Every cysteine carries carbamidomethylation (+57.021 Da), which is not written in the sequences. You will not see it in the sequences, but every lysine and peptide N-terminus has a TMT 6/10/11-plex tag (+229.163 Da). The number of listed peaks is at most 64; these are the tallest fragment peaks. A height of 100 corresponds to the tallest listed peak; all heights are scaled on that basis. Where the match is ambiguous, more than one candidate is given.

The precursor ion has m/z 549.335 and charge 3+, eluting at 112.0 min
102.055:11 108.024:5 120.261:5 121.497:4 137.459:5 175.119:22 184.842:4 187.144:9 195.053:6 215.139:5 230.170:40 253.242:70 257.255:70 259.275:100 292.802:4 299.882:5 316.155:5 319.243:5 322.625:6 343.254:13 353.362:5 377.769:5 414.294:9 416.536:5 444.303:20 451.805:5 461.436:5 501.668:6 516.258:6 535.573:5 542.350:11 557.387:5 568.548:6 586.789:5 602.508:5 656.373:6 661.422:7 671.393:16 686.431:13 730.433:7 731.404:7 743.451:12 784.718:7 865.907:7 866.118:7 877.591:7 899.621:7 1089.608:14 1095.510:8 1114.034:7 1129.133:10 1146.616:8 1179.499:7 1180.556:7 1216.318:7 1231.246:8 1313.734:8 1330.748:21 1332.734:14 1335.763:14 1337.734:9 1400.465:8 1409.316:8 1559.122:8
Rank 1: LTIEGLEKER [90%]
PTMs: only the fixed ones
Bond coverage: 7 of 9
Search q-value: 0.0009
Neutral mass: 1644.983 Da
Order taken from the database: L6-E7, K8-E9
Peak assignments:
immonium E	102.055
y1	175.119
intact tag	230.170
b1	343.254
b2	444.303
b3	557.387
y3	661.422
b4	686.431
b5	743.451
y7	1089.608

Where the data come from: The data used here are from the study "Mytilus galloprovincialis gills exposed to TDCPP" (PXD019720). The sample originates from Mytilus galloprovincialis. Recorded for this sample: run type: fraction series; material: gills; mixed conditions: control, solvent control (acetone) and TDCPP 10 µg/L at 7 and 28 days; extract: high pH reversed-phase peptide fraction; fraction: fraction 4. Digestion was done with trypsin. Mass spectrometer used: LTQ Orbitrap Elite.